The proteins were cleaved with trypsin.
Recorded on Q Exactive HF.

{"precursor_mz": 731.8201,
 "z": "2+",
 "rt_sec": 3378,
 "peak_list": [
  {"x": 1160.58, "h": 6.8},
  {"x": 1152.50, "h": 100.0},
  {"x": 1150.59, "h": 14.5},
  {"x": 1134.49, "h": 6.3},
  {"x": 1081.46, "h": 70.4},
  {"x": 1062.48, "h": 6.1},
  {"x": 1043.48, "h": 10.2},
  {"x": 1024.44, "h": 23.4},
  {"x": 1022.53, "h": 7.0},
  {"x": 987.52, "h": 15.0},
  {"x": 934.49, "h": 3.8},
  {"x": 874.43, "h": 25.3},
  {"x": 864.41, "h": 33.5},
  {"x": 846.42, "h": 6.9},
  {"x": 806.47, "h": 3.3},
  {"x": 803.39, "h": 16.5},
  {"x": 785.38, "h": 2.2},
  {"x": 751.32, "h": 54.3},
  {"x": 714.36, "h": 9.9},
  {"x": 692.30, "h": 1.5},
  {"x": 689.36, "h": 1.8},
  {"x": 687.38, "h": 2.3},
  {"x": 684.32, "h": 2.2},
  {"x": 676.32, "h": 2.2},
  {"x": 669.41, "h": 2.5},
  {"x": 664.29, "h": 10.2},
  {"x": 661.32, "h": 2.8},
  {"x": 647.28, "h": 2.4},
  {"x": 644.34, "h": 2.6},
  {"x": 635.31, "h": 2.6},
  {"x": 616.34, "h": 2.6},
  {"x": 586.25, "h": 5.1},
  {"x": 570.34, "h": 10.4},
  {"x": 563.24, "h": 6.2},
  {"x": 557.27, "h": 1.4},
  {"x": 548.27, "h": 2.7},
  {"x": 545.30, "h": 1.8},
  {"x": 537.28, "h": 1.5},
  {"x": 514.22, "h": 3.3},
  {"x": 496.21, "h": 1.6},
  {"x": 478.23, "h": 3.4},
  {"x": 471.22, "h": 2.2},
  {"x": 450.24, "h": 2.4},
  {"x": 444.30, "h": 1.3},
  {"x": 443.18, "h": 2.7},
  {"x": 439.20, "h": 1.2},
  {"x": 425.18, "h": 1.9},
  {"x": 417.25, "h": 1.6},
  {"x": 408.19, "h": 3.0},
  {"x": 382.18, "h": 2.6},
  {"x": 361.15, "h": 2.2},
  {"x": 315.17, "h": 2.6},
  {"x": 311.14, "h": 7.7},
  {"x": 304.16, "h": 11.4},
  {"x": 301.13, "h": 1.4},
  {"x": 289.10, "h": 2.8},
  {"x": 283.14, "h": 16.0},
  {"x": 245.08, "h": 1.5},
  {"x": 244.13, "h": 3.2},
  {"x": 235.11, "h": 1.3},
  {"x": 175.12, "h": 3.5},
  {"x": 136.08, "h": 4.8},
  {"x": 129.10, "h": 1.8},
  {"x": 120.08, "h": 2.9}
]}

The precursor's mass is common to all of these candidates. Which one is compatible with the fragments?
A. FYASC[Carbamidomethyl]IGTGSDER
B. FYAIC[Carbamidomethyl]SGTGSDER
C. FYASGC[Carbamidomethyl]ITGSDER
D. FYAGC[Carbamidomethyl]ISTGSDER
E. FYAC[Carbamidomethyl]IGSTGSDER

D, which is FYAGC[Carbamidomethyl]ISTGSDER. Matching b and y ions: 9 for A, 9 for B, 8 for C, 12 for D and 9 for E.

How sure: 0.99
Peaks accounted for: y1+ 175.12, y2+ 304.16, y5+ 563.24, y6+ 664.29, y7+ 751.32, y8+ 864.41, y9+ 1024.44, y10+ 1081.46, y11+ 1152.50, b2+ 311.14, b3+ 382.18, b4+ 439.20, y11-H2O+ 1134.49, a2+ 283.14, int. YA 235.11, int. DE 245.08, int. AGC[Carbamidomethyl] 289.10, int. C[Carbamidomethyl]IS 361.15, imm(F) 120.08, imm(Y) 136.08